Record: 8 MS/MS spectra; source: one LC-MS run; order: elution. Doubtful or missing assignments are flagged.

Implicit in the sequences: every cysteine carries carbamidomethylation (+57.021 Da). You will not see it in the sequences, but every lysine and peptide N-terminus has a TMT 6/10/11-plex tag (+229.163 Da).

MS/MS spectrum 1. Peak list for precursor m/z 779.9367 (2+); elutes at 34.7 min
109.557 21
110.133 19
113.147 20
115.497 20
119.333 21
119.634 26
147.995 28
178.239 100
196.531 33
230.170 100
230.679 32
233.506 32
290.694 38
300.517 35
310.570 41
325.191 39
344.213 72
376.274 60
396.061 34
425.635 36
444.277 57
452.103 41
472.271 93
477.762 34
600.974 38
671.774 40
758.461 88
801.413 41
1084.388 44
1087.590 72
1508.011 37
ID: NQPMTPEGVK
Probability: 90%
Mods: only the fixed ones
Precursor mass error: -0.1 ppm
Explained intensity: 42%
Bonds covered: 4 of 9
Assignments: whole tag = 230.170 | b2 = 472.271 | y5 = 758.461 | y8 = 1087.590 | b1 = 344.213 | y1 = 376.274 | a2 = 444.277 | b5 = 801.413

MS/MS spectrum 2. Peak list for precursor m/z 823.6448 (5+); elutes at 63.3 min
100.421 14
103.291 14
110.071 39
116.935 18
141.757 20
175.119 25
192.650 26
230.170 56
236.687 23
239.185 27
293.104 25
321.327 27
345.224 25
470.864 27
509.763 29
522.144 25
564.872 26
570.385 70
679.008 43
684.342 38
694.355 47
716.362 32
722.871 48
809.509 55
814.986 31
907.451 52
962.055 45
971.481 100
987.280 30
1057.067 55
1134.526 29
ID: GSIDREDGSLQGPTGNQHIYQPVGKPDPAAPPK
Probability: 60%
Assignments: b17^2 = 971.481 | y3 = 570.385 | whole tag = 230.170 | y6 = 809.509 | b16^2 = 907.451 | b12^2 = 722.871 | b11^2 = 694.355 | y14^2 = 962.055 | Imm-H = 110.071

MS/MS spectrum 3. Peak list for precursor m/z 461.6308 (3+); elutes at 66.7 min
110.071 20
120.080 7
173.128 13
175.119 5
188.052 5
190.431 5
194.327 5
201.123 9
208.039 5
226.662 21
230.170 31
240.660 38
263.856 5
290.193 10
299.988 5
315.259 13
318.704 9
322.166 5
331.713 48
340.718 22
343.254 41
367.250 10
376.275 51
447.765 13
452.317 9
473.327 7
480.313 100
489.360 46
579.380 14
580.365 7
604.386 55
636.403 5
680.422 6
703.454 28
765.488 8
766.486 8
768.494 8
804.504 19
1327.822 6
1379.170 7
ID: IHVTVDLK
Probability: 99%
Mods: only the fixed ones
Precursor mass error: +0.5 ppm
Explained intensity: 80%
Bonds covered: 7 of 7
Assignments: b2 = 480.313 | y3 = 604.386 | y1 = 376.275 | b4-H2O^2 = 331.713 | y2 = 489.360 | b1 = 343.254 | b2^2 = 240.660 | whole tag = 230.170 | y4 = 703.454 | b4^2 = 340.718 | Imm-H = 110.071 | y5 = 804.504 | b3 = 579.380 | internal-VT-CO = 173.128 | b6^2 = 447.765 | a1 = 315.259 | b3^2 = 290.193 | internal-VT = 201.123 | a2 = 452.317 | b4 = 680.422

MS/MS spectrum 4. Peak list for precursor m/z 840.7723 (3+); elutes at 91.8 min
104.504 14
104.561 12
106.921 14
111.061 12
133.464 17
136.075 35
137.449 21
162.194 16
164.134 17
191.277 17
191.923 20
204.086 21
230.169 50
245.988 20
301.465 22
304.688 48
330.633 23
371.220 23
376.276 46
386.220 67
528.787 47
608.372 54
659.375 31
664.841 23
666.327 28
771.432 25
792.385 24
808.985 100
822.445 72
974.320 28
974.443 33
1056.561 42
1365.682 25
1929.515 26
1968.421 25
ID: HLQYVADVNESNVYVVTQGR
Probability: 90%
Mods: only the fixed ones
Precursor mass error: -0.8 ppm
Explained intensity: 45%
Bonds covered: 6 of 19
Assignments: y7 = 822.445 | b4^2 = 386.220 | b3 = 608.372 | whole tag = 230.169 | b3^2 = 304.688 | b7^2 = 528.787 | b7 = 1056.561 | Imm-Y = 136.075 | y6 = 659.375 | b4 = 771.432 | y12 = 1365.682

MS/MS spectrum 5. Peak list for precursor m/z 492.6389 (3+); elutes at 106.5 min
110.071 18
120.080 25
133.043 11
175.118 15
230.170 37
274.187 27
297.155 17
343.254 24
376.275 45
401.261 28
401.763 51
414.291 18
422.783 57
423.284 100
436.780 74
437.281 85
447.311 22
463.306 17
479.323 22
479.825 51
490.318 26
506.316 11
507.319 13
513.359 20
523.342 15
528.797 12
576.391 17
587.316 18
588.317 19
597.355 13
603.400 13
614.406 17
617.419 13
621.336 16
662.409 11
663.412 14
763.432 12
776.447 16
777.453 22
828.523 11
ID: LAVTVCINK
Probability: 99%
Mods: only the fixed ones
Precursor mass error: +0.1 ppm
Explained intensity: 21%
Bonds covered: 8 of 8
Assignments: y1 = 376.275 | whole tag = 230.170 | y2 = 490.318 | b1 = 343.254 | b3 = 513.359 | b2 = 414.291 | b4 = 614.406 | y3 = 603.400 | y4 = 763.432 | Imm-C(cam) = 133.043

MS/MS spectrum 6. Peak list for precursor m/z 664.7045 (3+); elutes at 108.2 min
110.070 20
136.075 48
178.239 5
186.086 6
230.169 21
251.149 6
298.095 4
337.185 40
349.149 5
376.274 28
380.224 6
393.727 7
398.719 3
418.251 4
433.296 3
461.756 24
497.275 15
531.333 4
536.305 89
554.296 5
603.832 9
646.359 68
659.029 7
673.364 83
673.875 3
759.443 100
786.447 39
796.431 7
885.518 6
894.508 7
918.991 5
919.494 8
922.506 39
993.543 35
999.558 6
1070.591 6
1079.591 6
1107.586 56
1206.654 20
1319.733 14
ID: TSLDLYANVIHCK
Probability: 99%
Mods: only the fixed ones
Precursor mass error: +0.0 ppm
Explained intensity: 90%
Bonds covered: 11 of 12
Assignments: b5 = 759.443 | y2 = 536.305 | y3 = 673.364 | b4 = 646.359 | b8 = 1107.586 | Imm-Y = 136.075 | y3^2 = 337.185 | b6 = 922.506 | y4 = 786.447 | b7 = 993.543 | y1 = 376.274 | whole tag = 230.169 | Imm-H = 110.070 | b9 = 1206.654 | b10 = 1319.733 | p-NH3^3 = 659.029 | y4^2 = 393.727 | a6 = 894.508 | y6 = 999.558 | internal-IH = 251.149 | a8 = 1079.591 | y7 = 1070.591 | y5 = 885.518 | internal-AN = 186.086 | internal-YAN = 349.149 | b3 = 531.333 | internal-HC = 298.095 | b2 = 418.251 | y9^2 = 673.875

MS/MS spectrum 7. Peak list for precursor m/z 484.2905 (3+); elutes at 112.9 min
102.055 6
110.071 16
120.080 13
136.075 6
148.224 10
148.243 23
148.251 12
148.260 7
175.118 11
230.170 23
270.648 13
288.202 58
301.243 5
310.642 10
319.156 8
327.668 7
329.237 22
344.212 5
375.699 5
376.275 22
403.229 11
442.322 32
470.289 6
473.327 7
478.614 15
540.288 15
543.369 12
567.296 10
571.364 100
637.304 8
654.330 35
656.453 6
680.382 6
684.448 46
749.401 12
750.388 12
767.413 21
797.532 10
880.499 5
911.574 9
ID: VLEILNHDLR
Probability: 99%
Mods: only the fixed ones
Precursor mass error: -0.7 ppm
Explained intensity: 79%
Bonds covered: 9 of 9
Assignments: b3 = 571.364 | y2 = 288.202 | b4 = 684.448 | y5 = 654.330 | b2 = 442.322 | whole tag = 230.170 | b1 = 329.237 | y6 = 767.413 | Imm-H = 110.071 | p-NH3^3 = 478.614 | y4 = 540.288 | y4^2 = 270.648 | y6-H2O = 749.401 | y6-NH3 = 750.388 | a3 = 543.369 | y3 = 403.229 | y1 = 175.118 | b5 = 797.532 | b6 = 911.574 | y5-NH3 = 637.304 | y5-NH3^2 = 319.156 | y5^2 = 327.668 | a4 = 656.453 | Imm-E = 102.055 | y7 = 880.499 | a1 = 301.243 | y6-NH3^2 = 375.699

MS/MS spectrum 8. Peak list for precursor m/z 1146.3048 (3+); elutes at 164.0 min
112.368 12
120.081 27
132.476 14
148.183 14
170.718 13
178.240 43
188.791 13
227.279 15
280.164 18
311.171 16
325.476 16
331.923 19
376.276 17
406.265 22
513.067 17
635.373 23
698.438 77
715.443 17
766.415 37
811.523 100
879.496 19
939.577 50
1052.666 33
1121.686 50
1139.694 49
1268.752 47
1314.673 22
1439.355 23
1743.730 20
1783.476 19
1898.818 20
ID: LQGGLIQLSFPLSVEPTLGTYNIMMQK
Probability: 90%
Mods: only the fixed ones
Precursor mass error: +0.3 ppm
Explained intensity: 63%
Bonds covered: 10 of 26
Assignments: b6 = 811.523 | b5 = 698.438 | b7 = 939.577 | b9-H2O = 1121.686 | b9 = 1139.694 | b10-H2O = 1268.752 | y4 = 766.415 | b8 = 1052.666 | Imm-F = 120.081 | y3 = 635.373 | y9 = 1314.673 | y5 = 879.496 | y1 = 376.276

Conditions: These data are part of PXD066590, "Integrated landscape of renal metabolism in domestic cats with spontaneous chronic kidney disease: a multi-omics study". Species: Felis catus. Conditions of this sample: material: kidney medulla. The digest was prepared with trypsin. Mass spectrometer used: Orbitrap Fusion Lumos.